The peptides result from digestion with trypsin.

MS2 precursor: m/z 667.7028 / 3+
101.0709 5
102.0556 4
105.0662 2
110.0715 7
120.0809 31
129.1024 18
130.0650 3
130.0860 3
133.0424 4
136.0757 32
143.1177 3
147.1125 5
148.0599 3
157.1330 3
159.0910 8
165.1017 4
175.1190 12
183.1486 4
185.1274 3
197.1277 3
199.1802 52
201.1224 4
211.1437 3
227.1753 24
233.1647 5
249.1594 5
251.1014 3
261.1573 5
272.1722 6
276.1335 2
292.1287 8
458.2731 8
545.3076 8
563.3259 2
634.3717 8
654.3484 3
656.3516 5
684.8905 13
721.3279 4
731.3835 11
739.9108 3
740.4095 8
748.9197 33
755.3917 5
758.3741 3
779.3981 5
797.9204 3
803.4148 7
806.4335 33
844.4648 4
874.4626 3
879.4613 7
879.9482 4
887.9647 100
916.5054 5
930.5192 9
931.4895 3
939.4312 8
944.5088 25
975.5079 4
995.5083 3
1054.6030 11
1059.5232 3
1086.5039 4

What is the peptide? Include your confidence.
ILYDQTGRPILWSPVSR (0.99)

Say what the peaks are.
imm. Q at 101.0709, imm. Y at 136.0757, imm. W at 159.0910, y1 at 175.1190, int(PI-CO) at 183.1486, int(PV) at 197.1277, a2 at 199.1802, int(PI) at 211.1437, b2 at 227.1753, y4 at 458.2731, y5 at 545.3076, y11^2+ at 634.3717, y12^2+ at 684.8905, y6 at 731.3835, y13-H2O^2+ at 739.9108, y13-NH3^2+ at 740.4095, y13^2+ at 748.9197, y14-NH3^2+ at 797.9204, y14^2+ at 806.4335, y7 at 844.4648, y15^2+ at 887.9647, y16^2+ at 944.5088, y9 at 1054.6030